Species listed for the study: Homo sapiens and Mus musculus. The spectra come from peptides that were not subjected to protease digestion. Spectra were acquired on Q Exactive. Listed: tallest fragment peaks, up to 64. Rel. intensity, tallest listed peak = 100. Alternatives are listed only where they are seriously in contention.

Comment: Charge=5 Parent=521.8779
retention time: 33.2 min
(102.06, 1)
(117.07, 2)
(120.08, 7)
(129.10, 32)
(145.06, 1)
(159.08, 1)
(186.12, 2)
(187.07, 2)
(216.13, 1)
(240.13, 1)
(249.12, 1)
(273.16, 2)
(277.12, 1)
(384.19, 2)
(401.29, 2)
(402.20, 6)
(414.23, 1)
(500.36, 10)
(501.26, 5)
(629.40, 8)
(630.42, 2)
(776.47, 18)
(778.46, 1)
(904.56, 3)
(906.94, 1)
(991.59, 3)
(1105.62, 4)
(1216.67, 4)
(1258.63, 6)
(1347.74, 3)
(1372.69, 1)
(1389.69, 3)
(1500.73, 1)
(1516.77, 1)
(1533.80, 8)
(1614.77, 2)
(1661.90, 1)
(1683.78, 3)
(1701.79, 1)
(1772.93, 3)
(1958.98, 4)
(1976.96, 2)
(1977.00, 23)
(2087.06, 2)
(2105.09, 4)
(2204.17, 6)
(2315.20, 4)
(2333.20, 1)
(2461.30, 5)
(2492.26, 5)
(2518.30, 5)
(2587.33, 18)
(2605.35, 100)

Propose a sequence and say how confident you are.
SGKEVKGEEKGENQNSKFEVRLL
Probability correct: 99%

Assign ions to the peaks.
401.29 y3
500.36 y4
629.40 y5
776.47 y6
904.56 y7
991.59 y8
1105.62 y9
1347.74 y11
1533.80 y13
1661.90 y14
1977.00 y17
2105.09 y18
2204.17 y19
2333.20 y20
2461.30 y21
2518.30 y22
145.06 b2
273.16 b3
402.20 b4
501.26 b5
1258.63 b12
1500.73 b14
1614.77 b15
1701.79 b16
1976.96 b18
1216.67 y10-NH3
1516.77 y13-NH3
1772.93 y15-H2O
2315.20 y20-H2O
384.19 b4-H2O
1683.78 b16-H2O
906.94 b17-NH3^2
1958.98 b18-H2O
117.07 a2
2605.35 precursor
159.08 GE-CO internal
186.12 GK internal
187.07 GE internal
216.13 SK internal
249.12 FE-CO internal
277.12 FE internal
414.23 GKEV internal
102.06 immonium E
120.08 immonium F

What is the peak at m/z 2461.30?
At m/z 2461.30 the ion is y21, which denotes the last 21 residues (KEVKGEEKGENQNSKFEVRLL), charge 1+.

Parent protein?
Secretogranin-1 (Chgb, P16014, Mus musculus), residues 64 to 86.

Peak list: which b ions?
b2, b3, b4, b5, b12, b14, b15, b16 and b18.

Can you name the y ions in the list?
y3, y4, y5, y6, y7, y8, y9, y11, y13, y14, y17, y18, y19, y20, y21 and y22.